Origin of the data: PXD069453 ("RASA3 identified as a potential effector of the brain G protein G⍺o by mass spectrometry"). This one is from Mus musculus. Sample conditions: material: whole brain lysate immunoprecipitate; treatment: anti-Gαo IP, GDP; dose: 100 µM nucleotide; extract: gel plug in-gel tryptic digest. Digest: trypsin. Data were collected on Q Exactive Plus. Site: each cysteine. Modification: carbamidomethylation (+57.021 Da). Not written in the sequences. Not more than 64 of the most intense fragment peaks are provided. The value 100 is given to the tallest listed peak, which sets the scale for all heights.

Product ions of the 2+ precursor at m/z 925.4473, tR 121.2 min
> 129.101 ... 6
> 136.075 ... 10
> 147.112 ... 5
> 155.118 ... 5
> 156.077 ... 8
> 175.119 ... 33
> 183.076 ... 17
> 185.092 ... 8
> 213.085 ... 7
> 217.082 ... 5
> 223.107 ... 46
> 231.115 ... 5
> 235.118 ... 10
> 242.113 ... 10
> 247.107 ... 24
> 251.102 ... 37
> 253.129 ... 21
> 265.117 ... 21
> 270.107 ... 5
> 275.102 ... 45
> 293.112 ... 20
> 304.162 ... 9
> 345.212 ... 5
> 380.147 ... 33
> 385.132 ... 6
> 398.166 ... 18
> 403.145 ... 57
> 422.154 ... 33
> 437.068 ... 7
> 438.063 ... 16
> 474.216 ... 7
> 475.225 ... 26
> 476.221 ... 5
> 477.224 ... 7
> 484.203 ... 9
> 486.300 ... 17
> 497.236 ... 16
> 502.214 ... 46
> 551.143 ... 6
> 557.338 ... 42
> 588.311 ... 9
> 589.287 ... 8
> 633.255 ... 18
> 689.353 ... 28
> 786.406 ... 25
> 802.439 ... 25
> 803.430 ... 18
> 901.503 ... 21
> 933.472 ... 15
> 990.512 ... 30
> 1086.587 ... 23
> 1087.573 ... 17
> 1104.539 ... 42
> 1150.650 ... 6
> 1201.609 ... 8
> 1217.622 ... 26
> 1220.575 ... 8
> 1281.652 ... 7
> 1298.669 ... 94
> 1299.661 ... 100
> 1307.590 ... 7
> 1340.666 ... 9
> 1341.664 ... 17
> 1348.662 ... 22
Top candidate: (ac)-ASSDVMLNGFGGDAPTLR
Conf.: probable
Alternative assignments: none found
Modified residues: acetylation on the N-terminus
Elemental formula: C78H124N22O28S
Error: +6.7 ppm
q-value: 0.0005
Species: Mus musculus
Peak identities: y1 +R 175.119 | y4 +PTL 486.300 | y5 +A 557.338 | y8 +GGD 786.406 | y9 +F 933.472 | y10 +G 990.512 | y11 +N 1104.539 | y12 +L 1217.622 | y13 +M 1348.662 | b4 403.145 | b5 +V 502.214 | b6 +M 633.255 | b2-H2O 183.076 | b3-H2O 270.107 | b4-H2O 385.132 | b5-H2O 484.203 | a5 474.216